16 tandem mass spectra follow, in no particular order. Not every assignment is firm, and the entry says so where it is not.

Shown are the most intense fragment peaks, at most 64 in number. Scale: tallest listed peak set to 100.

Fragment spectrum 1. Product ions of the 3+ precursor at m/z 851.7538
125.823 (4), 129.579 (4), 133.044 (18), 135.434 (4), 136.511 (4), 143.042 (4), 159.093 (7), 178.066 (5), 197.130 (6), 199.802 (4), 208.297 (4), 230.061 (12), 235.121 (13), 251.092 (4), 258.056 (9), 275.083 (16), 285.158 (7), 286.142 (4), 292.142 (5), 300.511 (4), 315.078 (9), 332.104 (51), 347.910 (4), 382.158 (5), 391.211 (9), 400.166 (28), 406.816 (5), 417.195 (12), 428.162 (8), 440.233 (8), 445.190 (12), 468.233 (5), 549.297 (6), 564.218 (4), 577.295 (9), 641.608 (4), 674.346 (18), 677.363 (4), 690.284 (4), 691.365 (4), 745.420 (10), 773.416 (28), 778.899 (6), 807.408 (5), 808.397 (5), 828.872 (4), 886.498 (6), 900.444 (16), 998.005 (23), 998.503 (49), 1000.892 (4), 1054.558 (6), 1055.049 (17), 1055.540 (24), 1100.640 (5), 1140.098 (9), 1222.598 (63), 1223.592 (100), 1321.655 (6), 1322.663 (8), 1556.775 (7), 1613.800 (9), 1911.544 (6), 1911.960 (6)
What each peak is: no ion series assigned
Proposed sequence: no reliable match

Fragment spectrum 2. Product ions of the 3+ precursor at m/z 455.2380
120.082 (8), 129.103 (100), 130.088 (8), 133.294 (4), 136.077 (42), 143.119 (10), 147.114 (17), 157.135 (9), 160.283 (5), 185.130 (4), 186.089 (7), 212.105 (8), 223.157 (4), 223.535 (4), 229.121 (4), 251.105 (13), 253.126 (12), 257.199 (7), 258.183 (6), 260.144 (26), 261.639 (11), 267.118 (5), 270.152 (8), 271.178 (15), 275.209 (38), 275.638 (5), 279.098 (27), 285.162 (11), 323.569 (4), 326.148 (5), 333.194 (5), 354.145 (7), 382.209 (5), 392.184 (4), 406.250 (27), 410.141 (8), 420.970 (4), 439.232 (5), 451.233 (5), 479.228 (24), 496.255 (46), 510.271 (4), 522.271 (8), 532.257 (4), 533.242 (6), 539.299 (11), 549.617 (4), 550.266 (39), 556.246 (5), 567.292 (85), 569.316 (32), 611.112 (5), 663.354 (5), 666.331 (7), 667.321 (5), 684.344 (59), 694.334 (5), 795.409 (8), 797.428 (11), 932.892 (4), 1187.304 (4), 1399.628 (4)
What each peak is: y1 +K (147.114), y2 +K (275.209), y3 +M (406.250), y4 +Y (569.316), y4^2 (285.162), y5 +D (684.344), y6 +L (797.428), b4 (382.209), b5 +N (496.255), b6 +A (567.292), b8 +LD (795.409), y1-18 (129.103), y1-17 (130.088), y2-18 (257.199), y2-17 (258.183), y5-18 (666.331), y5-17 (667.321), b5-17 (479.228), b6-17 (550.266), b7-17 (663.354), a2 (143.119), a6 (539.299), int(AL-28) (157.135), int(AL) (185.130), int(NA) (186.089), int(T[Dehydrated]Q) (212.105), int(LD) (229.121), int(DY-28) (251.105), int(MK) (260.144), int(DY) (279.098), int(T[Dehydrated]QN) (326.148), int(LDY) (392.184), int(DYM) (410.141), int(IT[Dehydrated]QN) (439.232), imm Y (136.077)
Proposed sequence: GIT[Dehydrated]QNALDYMKK, probability 0.80; else something else, probability 0.20

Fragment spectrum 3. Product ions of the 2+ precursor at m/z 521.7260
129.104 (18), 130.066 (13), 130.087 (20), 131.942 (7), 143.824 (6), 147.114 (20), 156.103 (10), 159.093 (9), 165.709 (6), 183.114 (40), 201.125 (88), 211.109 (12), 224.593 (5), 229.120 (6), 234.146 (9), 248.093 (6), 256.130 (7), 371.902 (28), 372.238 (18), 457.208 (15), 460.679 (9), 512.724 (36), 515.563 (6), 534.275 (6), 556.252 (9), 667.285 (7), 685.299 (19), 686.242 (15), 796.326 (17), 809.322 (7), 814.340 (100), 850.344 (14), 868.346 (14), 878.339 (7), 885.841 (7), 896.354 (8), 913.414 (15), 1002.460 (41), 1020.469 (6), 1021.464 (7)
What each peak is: y1 +K (147.114), y2 +S (234.146), y4 +NW (534.275), y5 +E[Cation:Na] (685.299), y6 +E (814.340), y7 +V (913.414), y7^2 (457.208), b2 +EV (229.120), b6 (809.322), b7 +S (896.354), y1-18 (129.104), y1-17 (130.087), y5-18 (667.285), y6-18 (796.326), b2-18 (211.109), b7-18 (878.339), a2 (201.125), precursor-18^2 (512.724), imm W (159.093)
Proposed sequence: EVEENWSK with a sodium ion in place of a proton (+21.982 Da); the site is not settled, probability 0.90

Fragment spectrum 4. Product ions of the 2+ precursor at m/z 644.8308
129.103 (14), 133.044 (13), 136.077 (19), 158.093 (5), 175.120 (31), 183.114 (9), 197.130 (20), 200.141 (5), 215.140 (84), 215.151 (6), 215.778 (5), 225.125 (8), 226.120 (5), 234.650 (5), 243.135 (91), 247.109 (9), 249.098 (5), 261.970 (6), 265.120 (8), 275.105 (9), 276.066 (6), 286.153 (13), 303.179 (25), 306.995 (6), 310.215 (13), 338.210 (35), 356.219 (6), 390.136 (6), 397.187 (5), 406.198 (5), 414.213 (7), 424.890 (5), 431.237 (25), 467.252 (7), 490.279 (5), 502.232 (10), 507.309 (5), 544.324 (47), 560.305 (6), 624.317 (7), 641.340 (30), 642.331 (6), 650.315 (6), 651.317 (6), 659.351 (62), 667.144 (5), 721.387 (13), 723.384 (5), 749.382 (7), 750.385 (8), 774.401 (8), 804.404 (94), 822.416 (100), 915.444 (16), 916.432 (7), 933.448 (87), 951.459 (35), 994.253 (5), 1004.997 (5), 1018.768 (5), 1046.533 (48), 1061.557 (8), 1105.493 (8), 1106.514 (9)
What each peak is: y1 +R (175.120), y2 +Q (303.179), y3 +Q (431.237), y4 +L (544.324), y5 +D[Dehydrated] (641.340), y6 +Y (804.404), y7 +E (933.448), y8 +L (1046.533), b2 +EL (243.135), b3 +L (356.219), y1-17 (158.093), y2-17 (286.153), y3-17 (414.213), y5-17 (624.317), y7-18 (915.444), b2-18 (225.125), b3-18 (338.210), b4-18 (467.252), a2 (215.140), int(LEY) (406.198), int(YD[Dehydrated]LQ) (502.232), imm Y (136.077)
Proposed sequence: ELLEYD[Dehydrated]LQQR, probability 0.50; else ELLE[Dehydrated]YDLQQR, probability 0.40
These differ only in where the modification sits.

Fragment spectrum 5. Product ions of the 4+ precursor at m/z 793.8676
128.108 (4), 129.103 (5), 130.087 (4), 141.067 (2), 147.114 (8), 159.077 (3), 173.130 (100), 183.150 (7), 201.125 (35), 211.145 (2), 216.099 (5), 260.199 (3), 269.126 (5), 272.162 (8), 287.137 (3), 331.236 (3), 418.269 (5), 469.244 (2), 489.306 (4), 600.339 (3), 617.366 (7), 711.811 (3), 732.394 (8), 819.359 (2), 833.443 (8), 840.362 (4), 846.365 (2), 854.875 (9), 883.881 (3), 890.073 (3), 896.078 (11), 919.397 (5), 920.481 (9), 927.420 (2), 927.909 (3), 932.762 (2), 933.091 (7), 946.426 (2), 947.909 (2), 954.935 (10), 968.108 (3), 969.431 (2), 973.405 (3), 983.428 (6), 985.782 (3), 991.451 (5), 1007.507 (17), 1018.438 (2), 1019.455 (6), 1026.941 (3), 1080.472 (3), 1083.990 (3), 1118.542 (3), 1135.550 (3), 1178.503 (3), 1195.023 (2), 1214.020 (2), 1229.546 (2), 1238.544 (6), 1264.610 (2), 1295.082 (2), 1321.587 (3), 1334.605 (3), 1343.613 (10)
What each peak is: y1 +K (147.114), y2 +I (260.199), y3 +A (331.236), y4 +S (418.269), y5 +A (489.306), y6 +Q (617.366), y7 +D (732.394), y8 +T (833.443), y9 +S (920.481), y10 +S (1007.507), y12 +EQ (1264.610), y18^2 (973.405), y20^2 +TL (1080.472), y22^2 +TQ (1195.023), y23^2 +S (1238.544), y24^2 +I (1295.082), y25^2 +P (1343.613), b2 +TV (201.125), b3 +A (272.162), y1-18 (129.103), y1-17 (130.087), y6-17 (600.339), y11-17 (1118.542), y23-18^2 (1229.546), y25-18^2 (1334.605), b5-18 (469.244), a2 (173.130), int(AS-18) (141.067), int(AS) (159.077), int(PI-28) (183.150), int(PI) (211.145), int(SQ) (216.099), int(ASQ-18) (269.126), int(ASQ) (287.137)
Proposed sequence: TVASQPISTQTLVEGENDEQSSTDQASAIK plus a potassium ion in place of a proton (+37.956 Da), site not determined, probability 0.90

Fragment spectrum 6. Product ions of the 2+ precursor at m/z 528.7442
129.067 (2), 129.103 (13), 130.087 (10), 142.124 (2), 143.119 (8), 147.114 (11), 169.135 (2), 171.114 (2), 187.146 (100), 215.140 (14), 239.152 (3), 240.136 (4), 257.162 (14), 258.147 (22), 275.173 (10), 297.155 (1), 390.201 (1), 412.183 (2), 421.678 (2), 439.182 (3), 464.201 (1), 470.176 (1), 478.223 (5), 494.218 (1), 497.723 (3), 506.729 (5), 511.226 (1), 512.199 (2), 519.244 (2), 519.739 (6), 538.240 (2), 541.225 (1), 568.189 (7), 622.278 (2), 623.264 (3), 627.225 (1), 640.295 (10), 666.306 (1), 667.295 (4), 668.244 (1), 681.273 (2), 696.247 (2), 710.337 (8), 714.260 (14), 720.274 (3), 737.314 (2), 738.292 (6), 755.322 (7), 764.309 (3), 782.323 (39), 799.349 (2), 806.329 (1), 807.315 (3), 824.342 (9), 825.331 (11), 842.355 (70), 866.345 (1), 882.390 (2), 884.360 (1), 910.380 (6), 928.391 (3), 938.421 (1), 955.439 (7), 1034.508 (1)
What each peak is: y1 +K (147.114), y2 +Q (275.173), y3 +D (390.201), y4 +E (519.244), y6 +D[Cation:Na]V (755.322), y7 +S (842.355), y7^2 (421.678), y8 +L (955.439), y8^2 (478.223), b2 +TL (215.140), b4 +SD[Cation:Na] (439.182), b6 +VE (667.295), b7 +D (782.323), b8 +Q (910.380), y1-18 (129.103), y1-17 (130.087), y2-18 (257.162), y2-17 (258.147), y6-18 (737.314), y6-17 (738.292), y7-18 (824.342), y7-17 (825.331), y8-17 (938.421), b7-18 (764.309), a2 (187.146), a8 (882.390), precursor-18^2 (519.739)
Proposed sequence: TLSDVEDQK + a sodium ion in place of a proton (+21.982 Da) (site open), probability 0.90

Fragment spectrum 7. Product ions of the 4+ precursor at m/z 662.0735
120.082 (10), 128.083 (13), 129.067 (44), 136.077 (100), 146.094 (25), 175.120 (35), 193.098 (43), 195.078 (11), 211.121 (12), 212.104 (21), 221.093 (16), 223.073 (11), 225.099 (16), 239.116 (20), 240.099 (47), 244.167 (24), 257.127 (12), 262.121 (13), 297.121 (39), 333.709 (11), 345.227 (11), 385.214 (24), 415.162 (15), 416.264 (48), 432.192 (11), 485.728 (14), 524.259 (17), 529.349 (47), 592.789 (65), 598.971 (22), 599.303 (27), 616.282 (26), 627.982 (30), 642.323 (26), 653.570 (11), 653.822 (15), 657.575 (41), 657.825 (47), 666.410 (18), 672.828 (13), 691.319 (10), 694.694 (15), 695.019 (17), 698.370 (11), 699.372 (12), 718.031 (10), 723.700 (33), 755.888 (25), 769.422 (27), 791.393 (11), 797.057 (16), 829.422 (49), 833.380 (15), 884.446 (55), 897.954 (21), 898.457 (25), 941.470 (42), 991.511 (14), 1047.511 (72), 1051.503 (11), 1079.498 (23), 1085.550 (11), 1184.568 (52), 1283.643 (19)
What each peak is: y1 +R (175.120), y3 +AV (345.227), y4 +A (416.264), y5 +L (529.349), y6 +H (666.410), y6^2 (333.709), y7 +C (769.422), y7^2 (385.214), y8 +D (884.446), y9 +Y (1047.511), y9^2 (524.259), y10 +H (1184.568), y10^2 (592.789), y11 +V (1283.643), y11^2 (642.323), y13^2 +NI (755.888), y14^2 +F (829.422), y15^2 +H (897.954), y15^3 (598.971), y16^2 +S (941.470), y16^3 (627.982), y18^3 +TV (694.694), y19^3 +S (723.700), y21^3 +GY (797.057), b2 +QQ (257.127), b2-18 (239.116), b2-17 (240.099), b3-17 (297.121), b8-18 (833.380), b9-18^2 (485.728), b11-18^2 (616.282), b12-18^2 (672.828), precursor-18^4 (657.575), precursor-17^4 (657.825), int(GY-28) (193.098), int(GY) (221.093), int(SH) (225.099), int(FN) (262.121), imm F (120.082), imm Y (136.077), y15^3 isotope (599.303), y15^2 isotope (898.457)
Proposed sequence: QQGYSTVSHFNIVHYDCHLAAVR, probability 0.99
Chemical formula: C117H173N35O34S | Precursor mass error: +1.7 ppm

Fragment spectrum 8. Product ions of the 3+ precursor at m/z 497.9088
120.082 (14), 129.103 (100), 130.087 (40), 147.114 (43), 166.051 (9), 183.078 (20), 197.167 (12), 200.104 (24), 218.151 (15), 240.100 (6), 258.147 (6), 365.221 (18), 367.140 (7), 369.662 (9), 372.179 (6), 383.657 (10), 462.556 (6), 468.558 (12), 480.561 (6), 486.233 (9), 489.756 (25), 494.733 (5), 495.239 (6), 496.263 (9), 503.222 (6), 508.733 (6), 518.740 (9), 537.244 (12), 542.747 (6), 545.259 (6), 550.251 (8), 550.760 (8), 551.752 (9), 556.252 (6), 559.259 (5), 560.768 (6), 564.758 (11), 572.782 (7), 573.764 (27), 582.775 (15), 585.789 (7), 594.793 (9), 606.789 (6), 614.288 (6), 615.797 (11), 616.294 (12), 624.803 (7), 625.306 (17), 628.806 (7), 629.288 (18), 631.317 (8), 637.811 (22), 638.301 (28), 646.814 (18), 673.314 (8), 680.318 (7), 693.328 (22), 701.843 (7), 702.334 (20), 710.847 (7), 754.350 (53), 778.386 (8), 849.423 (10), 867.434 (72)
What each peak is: y1 +K (147.114), y11^2 (646.814), y12^2 +Q (710.847), b2 +AQ (200.104), b9^2 (508.733), b10^2 +T (559.259), b12^2 +VE (673.314), y1-18 (129.103), y1-17 (130.087), y2-18 (258.147), y11-18^2 (637.811), y11-17^2 (638.301), y12-18^2 (701.843), y12-17^2 (702.334), b2-17 (183.078), b10-18^2 (550.251)
Proposed sequence: AQQALSELHTVEK plus a calcium ion in place of two protons (+37.947 Da), site not determined, probability 0.90

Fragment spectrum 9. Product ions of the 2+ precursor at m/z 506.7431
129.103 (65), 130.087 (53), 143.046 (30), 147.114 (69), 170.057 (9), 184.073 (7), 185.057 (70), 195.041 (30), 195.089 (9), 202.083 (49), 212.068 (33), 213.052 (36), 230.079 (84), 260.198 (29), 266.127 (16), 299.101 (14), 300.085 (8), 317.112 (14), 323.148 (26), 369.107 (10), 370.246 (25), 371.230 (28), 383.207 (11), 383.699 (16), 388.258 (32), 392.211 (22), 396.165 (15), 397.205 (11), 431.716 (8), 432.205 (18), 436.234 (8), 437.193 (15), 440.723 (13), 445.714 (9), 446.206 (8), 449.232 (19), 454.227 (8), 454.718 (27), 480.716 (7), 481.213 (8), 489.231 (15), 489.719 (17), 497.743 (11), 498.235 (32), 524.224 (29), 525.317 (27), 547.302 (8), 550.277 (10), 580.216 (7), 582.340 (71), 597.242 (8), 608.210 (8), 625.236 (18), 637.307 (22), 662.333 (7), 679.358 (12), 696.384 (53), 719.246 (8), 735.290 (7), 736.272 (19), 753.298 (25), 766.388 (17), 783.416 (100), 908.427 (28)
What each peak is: y1 +K (147.114), y2 +L (260.198), y3 +Q (388.258), y4 +H (525.317), y5 +G (582.340), y6 +N (696.384), y7 +S (783.416), y7^2 (392.211), y8^2 +N (449.232), b2 +N[Deamidated]N (230.079), b3 +S (317.112), b6 +NGH (625.236), b7 +Q (753.298), y1-18 (129.103), y1-17 (130.087), y3-18 (370.246), y3-17 (371.230), y6-17 (679.358), y7-17 (766.388), y7-18^2 (383.207), y7-17^2 (383.699), y8-17^2 (440.723), b2-18 (212.068), b2-17 (213.052), b3-18 (299.101), b3-17 (300.085), b6-17 (608.210), b7-18 (735.290), b7-17 (736.272), a2 (202.083), a6 (597.242), precursor-18^2 (497.743), precursor-17^2 (498.235), int(GH) (195.089), int(HQ) (266.127), int(GHQ) (323.148), int(SNGH) (396.165), int(GHQL) (436.234), int(NGHQ) (437.193)
Proposed sequence: N[Deamidated]NSNGHQLK, probability 0.99
Chemical formula: C40H65N15O16 | Precursor mass error: -1.7 ppm

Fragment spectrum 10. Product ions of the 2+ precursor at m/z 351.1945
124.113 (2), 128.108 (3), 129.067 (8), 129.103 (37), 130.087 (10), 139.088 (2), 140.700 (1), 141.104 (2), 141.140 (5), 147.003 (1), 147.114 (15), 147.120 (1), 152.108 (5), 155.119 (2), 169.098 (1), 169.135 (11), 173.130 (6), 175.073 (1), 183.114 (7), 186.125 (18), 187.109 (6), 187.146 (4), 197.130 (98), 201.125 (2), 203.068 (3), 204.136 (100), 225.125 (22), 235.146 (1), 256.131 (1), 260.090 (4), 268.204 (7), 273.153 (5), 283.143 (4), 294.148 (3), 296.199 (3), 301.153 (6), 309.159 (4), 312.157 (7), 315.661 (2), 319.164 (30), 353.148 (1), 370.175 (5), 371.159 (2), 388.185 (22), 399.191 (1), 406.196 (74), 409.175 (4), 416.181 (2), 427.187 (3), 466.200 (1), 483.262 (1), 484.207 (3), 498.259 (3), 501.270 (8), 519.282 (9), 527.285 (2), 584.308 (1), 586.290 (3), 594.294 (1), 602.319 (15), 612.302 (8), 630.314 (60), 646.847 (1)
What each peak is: y1 +K (147.114), y2 +G (204.136), y3 +D (319.164), y4 +S[Dehydrated] (388.185), y5 +I (501.270), y6 +T (602.319), b2 +VT (201.125), b5 +IS[Dehydrated]D (498.259), y1-18 (129.103), y1-17 (130.087), y2-18 (186.125), y2-17 (187.109), y3-18 (301.153), y4-18 (370.175), y4-17 (371.159), y5-18 (483.262), y6-18 (584.308), b2-18 (183.114), b3-18 (296.199), a2 (173.130), int(TIS[Dehydrated]D) (399.191)
Proposed sequence: VTIS[Dehydrated]DGK, probability 0.50; else VTISD[Dehydrated]GK, probability 0.30; else VT[Dehydrated]ISDGK, probability 0.10
These differ only in where the modification sits.

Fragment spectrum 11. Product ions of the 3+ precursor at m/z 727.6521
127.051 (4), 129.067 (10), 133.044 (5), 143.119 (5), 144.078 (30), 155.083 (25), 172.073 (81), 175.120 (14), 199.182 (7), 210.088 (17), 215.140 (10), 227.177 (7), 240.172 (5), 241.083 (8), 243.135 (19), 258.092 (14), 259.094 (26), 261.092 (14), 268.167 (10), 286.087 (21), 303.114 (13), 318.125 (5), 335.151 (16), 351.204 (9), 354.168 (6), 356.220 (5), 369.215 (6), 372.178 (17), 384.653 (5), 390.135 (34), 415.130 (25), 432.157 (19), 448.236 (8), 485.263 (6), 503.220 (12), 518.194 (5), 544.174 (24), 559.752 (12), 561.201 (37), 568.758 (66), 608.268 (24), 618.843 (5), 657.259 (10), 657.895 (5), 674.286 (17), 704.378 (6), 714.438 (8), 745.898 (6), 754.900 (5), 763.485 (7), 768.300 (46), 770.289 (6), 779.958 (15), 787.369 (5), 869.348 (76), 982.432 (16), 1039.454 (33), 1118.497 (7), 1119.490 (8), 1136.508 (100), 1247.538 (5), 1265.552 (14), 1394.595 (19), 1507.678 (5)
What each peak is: y1 +R (175.120), y2 +C[Carbamidomethyl] (335.151), y3 +I (448.236), y4 +C[Carbamidomethyl] (608.268), y5 +C[Carbamidomethyl] (768.300), y5^2 (384.653), y6 +T (869.348), y7 +L (982.432), y8 +G (1039.454), y9 +P (1136.508), y9^2 (568.758), y10 +E (1265.552), y11 +E (1394.595), y12 +I (1507.678), b1 +[Carbamyl]-Q (172.073), b2 +M (303.114), b3 +E (432.157), b4 +E (561.201), b5 +L (674.286), b6 +I (787.369), y2-17 (318.125), y9-18 (1118.497), y9-17 (1119.490), y9-18^2 (559.752), y10-18 (1247.538), b2-17 (286.087), b3-17 (415.130), b4-17 (544.174), b5-17 (657.259), a1 (144.078), int(PG) (155.083), int(LI-28) (199.182), int(LT) (215.140), int(LI) (227.177), int(EE-18) (241.083), int(EL) (243.135), int(EE) (259.094), int(ME) (261.092), int(PGL) (268.167), int(EEL-18) (354.168), int(ELI) (356.220), int(PGLT) (369.215), int(EEL) (372.178), int(MEE) (390.135), int(EELI) (485.263), int(MEEL) (503.220), imm C(cam) (133.044)
Proposed sequence: [Carbamyl]-QMEELIEEPGLTC[Carbamidomethyl]C[Carbamidomethyl]IC[Carbamidomethyl]R, probability 0.90
Chemical formula: C87H145N25O32S4 | Precursor mass error: -1.2 ppm

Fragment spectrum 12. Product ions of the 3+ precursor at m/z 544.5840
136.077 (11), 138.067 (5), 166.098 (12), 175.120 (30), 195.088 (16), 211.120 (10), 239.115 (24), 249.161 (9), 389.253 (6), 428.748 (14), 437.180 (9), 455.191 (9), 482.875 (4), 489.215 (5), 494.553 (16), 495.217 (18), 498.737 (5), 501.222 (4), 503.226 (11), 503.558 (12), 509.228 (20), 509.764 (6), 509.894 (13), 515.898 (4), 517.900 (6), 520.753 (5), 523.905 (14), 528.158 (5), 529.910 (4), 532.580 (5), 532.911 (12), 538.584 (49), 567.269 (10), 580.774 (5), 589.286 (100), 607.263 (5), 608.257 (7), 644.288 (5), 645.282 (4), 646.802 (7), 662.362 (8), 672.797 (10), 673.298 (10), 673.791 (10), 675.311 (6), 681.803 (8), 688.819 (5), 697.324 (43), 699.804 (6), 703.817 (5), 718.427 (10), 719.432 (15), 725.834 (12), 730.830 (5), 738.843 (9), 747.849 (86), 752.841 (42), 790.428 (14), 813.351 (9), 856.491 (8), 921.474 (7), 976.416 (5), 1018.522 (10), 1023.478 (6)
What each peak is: no ion series assigned
Proposed sequence: not identified

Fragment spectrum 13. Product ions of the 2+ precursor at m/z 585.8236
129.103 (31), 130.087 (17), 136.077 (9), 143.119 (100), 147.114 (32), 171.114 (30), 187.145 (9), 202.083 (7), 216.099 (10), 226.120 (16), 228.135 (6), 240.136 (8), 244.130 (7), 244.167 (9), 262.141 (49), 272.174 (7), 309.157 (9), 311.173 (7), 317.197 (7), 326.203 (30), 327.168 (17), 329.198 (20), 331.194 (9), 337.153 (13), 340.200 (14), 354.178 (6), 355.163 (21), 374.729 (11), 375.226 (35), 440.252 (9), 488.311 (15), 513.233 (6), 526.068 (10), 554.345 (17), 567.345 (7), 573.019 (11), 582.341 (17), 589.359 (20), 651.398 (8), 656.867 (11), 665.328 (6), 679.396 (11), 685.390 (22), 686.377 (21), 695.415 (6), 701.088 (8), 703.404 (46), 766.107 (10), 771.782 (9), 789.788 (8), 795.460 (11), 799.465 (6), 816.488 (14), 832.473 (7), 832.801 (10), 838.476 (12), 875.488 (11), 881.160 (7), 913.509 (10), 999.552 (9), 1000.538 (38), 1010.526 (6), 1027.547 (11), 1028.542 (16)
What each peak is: y1 +K (147.114), y2 +D (262.141), y3 +L (375.226), y4 +L (488.311), y5 +T (589.359), y6 +N (703.404), y7 +I (816.488), y8 +N[Ammonia-loss] (913.509), y9 +S (1000.538), b2 +AV (171.114), b4 +SN[Ammonia-loss] (355.163), y1-18 (129.103), y1-17 (130.087), y2-18 (244.130), y6-18 (685.390), y6-17 (686.377), y7-17 (799.465), b3-18 (240.136), b4-18 (337.153), b7-18 (665.328), a2 (143.119), a4 (327.168), int(NT) (216.099), int(IN) (228.135)
Proposed sequence: AVSN[Ammonia-loss]INTLLDK, probability 0.75; else something else, probability 0.25

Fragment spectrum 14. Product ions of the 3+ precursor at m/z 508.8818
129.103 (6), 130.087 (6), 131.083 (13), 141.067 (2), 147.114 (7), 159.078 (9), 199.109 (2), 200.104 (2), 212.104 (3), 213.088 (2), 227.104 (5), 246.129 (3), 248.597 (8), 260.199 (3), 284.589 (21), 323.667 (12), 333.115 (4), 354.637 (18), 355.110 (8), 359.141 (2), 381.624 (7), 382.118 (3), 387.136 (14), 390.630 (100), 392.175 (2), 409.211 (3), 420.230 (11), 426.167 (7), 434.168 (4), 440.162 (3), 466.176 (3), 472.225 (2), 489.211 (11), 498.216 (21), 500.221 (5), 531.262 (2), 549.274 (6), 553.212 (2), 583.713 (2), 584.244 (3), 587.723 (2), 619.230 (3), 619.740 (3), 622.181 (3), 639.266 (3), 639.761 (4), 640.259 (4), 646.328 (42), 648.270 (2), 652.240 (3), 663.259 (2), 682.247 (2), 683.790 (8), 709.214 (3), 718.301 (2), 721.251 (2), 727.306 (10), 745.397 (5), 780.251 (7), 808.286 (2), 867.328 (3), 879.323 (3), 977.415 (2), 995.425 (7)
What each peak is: y1 +K (147.114), y2 +L (260.199), y3 +C[Carbamidomethyl] (420.230), y4 +E (549.274), y5 +P (646.328), y5^2 (323.667), y6 +V (745.397), y8 +PD[Cation:Ca] (995.425), y8^2 (498.216), y10^2 +GD (584.244), y11^2 +Q (648.270), y12^2 +A (683.790), y13^2 +S (727.306), b2 +AS (159.078), b8 (780.251), b9 +V (879.323), y1-18 (129.103), y1-17 (130.087), y4-18 (531.262), y8-18 (977.415), y8-18^2 (489.211), y11-18^2 (639.266), y11-17^2 (639.761), y13-18^2 (718.301), b2-18 (141.067), b3-18 (212.104), a2 (131.083), int(PE-28) (199.109), int(AQ) (200.104), int(DP) (213.088), int(PE) (227.104), int(PEC[Carbamidomethyl]) (387.136), int(PEC[Carbamidomethyl]L) (500.221), y11-17^2 isotope (640.259)
Proposed sequence: ASAQGDPDVPEC[Carbamidomethyl]LK, carrying a calcium ion in place of two protons (+37.947 Da) at an undetermined site, probability 0.90

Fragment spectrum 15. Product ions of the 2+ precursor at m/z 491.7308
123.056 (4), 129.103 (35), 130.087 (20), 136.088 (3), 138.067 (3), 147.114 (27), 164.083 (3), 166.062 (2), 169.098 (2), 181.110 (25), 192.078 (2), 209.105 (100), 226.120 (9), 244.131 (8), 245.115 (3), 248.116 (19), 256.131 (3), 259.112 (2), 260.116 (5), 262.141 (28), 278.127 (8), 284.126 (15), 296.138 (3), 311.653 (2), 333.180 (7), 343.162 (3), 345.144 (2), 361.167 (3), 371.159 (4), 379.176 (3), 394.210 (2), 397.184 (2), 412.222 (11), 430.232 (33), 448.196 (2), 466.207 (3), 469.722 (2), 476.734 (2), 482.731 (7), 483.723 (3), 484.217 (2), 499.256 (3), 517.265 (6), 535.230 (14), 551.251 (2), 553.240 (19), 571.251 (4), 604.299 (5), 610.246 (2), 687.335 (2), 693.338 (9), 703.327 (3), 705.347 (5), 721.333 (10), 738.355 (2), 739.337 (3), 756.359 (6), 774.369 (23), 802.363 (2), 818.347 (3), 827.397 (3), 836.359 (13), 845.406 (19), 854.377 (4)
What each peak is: y1 +K (147.114), y2 +D (262.141), y3 +A (333.180), y4 +P (430.232), y5 +S (517.265), y6 +S (604.299), y7 +T (705.347), y8 +S[Dehydrated] (774.369), y9 +A (845.406), b2 +HA (209.105), b3 +S[Dehydrated] (278.127), b4 +T (379.176), b5 +S (466.207), b6 +S (553.240), b8 +PA (721.333), b8^2 (361.167), b9 +D (836.359), y1-18 (129.103), y1-17 (130.087), y2-18 (244.131), y2-17 (245.115), y4-18 (412.222), y5-18 (499.256), y7-18 (687.335), y8-18 (756.359), y9-18 (827.397), b3-18 (260.116), b5-18 (448.196), b6-18 (535.230), b8-18 (703.327), b9-18 (818.347), a2 (181.110), a8 (693.338), precursor-18^2 (482.731), int(PA) (169.098), int(SPA) (256.131), int(PAD) (284.126), int(SSPA) (343.162), int(S[Dehydrated]TSS) (345.144), int(SPAD) (371.159)
Proposed sequence: HAS[Dehydrated]TSSPADK, probability 0.70; else HAST[Dehydrated]SSPADK, probability 0.15
These differ only in where the modification sits.

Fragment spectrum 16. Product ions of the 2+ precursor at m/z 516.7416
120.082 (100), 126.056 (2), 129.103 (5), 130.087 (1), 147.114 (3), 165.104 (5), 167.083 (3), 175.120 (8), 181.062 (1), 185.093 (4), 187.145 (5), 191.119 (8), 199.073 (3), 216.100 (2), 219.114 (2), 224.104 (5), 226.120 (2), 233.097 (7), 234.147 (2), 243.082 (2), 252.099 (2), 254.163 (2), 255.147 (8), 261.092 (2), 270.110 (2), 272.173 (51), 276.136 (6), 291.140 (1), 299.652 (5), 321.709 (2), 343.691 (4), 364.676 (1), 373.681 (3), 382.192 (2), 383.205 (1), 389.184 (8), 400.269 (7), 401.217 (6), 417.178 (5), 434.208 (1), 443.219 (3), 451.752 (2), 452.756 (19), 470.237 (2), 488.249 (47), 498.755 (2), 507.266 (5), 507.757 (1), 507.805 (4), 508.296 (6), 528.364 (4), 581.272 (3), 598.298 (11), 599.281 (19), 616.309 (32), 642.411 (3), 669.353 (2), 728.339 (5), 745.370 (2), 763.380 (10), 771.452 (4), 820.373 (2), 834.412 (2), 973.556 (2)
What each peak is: y1 +R (175.120), y2 +P (272.173), y3 +E (401.217), y4 +S (488.249), y5 +Q (616.309), y6 +F (763.380), y6^2 (382.192), y7 +A (834.412), b2 +ES[Dehydrated] (199.073), b3 +A (270.110), b4 +F (417.178), y2-18 (254.163), y2-17 (255.147), y3-18 (383.205), y4-18 (470.237), y5-18 (598.298), y5-17 (599.281), y5-18^2 (299.652), y6-18 (745.370), y6-17^2 (373.681), y8-18^2 (443.219), b2-18 (181.062), b3-18 (252.099), a4 (389.184), int(AF-28) (191.119), int(QS) (216.100), int(AF) (219.114), int(FQ) (276.136), int(AFQS) (434.208), imm F (120.082)
Proposed sequence: ES[Dehydrated]AFQSEPR, probability 0.45; else E[Dehydrated]SAFQSEPR, probability 0.45
These differ only in where the modification sits.

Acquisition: Proteins were proteolysed with trypsin. Tandem mass spectra were obtained on Orbitrap Exploris 480 by means of HCD fragmentation.